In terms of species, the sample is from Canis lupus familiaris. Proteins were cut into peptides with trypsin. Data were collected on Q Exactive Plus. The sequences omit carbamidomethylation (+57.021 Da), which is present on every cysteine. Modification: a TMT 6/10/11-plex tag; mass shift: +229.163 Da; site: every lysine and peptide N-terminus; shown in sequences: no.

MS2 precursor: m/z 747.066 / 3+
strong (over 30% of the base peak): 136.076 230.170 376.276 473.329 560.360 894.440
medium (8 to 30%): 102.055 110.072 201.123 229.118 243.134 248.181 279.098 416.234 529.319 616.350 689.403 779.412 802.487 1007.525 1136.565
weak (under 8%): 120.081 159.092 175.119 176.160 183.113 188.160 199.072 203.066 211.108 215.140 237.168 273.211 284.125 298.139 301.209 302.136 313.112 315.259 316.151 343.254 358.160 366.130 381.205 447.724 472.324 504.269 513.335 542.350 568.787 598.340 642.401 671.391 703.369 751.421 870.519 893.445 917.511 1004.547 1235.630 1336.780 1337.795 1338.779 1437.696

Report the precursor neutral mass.
Neutral mass: 2238.176 Da; formula: (m/z − 1.00728) × 3.

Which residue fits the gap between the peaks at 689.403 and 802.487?
The step is 113.084; leucine or isoleucine (L/I) has residue mass 113.084 and matches it.

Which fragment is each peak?
Imm-E 102.055
Imm-Y 136.076
int. LS-H2O 183.113
int. LS 201.123
int. SD 203.066
int. IE-CO 215.140
int. DL 229.118
cleaved tag 230.170
y2++ 237.168
int. IE 243.134
a1 273.211
int. YD 279.098
int. VSD-H2O 284.125
int. DLS-H2O 298.139
b1 301.209
int. VSD 302.136
int. DLS 316.151
int. DIE 358.160
int. SYD 366.130
y1 376.276
b2 416.234
y2 473.329
b3 529.319
y3-H2O 542.350
y3 560.360
b4-H2O 598.340
b4 616.350
y4-H2O 671.391
y4 689.403
a5 751.421
b5 779.412
y5 802.487
b6 894.440
y6 917.511
y7 1004.547
b7 1007.525
b8 1136.565
b9 1235.630
b11 1437.696

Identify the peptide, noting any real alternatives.
#1 ADLSYDIEVSDLESPK, 99%

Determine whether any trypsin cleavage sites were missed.
Zero missed sites.

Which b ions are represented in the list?
b1, b2, b3, b4, b5, b6, b7, b8, b9 and b11.

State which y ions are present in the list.
y1, y2, y3, y4, y5, y6 and y7.